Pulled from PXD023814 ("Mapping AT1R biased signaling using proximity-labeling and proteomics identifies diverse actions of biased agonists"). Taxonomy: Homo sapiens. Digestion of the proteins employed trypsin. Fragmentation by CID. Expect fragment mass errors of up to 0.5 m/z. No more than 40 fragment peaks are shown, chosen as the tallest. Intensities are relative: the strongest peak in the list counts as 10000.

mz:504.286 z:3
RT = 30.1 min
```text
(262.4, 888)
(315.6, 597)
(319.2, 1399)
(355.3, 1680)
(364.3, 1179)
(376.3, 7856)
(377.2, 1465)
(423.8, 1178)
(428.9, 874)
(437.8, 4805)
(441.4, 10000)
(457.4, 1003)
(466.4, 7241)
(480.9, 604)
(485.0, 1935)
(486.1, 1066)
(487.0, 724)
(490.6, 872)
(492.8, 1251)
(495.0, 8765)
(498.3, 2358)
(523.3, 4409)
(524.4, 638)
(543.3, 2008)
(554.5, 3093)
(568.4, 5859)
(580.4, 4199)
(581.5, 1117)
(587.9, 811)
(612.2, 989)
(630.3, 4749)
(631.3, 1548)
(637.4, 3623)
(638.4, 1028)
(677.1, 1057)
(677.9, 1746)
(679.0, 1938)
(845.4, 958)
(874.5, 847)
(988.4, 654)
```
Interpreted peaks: y1 at 376.3 | y2 at 523.3 | y2^2+ at 262.4 | y3 at 580.4 | y4 at 637.4 | y4^2+ at 319.2 | y6^2+ at 441.4 | y7^2+ at 485.0 | b3 at 543.3 | b4 at 630.3 | b4^2+ at 315.6 | b5^2+ at 364.3 | b6 at 874.5 | b6^2+ at 437.8 | b7^2+ at 466.4 | b8 at 988.4 | b8^2+ at 495.0 | b9^2+ at 568.4 | b4-18 at 612.2 | b5-18^2+ at 355.3 | b6-18^2+ at 428.9 | b7-18^2+ at 457.4 | precursor-18^3+ at 498.3 | y1 13C at 377.2 | y2 13C at 524.4 | y3 13C at 581.5 | b4 13C at 631.3 | y4 13C at 638.4
Candidate sequences: {"[TMT6plex]-NAQSPFGGFK[TMT6plex]": 0.99}
Molecular formula: C64[13C]8H109N15[15N]2O18
Backbone bonds with an ion: 7 of 9
Protein match: Retinal dehydrogenase 2 (ALDH1A2, O94788)
Protein positions: 478-487
Termini: one end was not made by the enzyme
Residues the ladder does not order: N1-Q3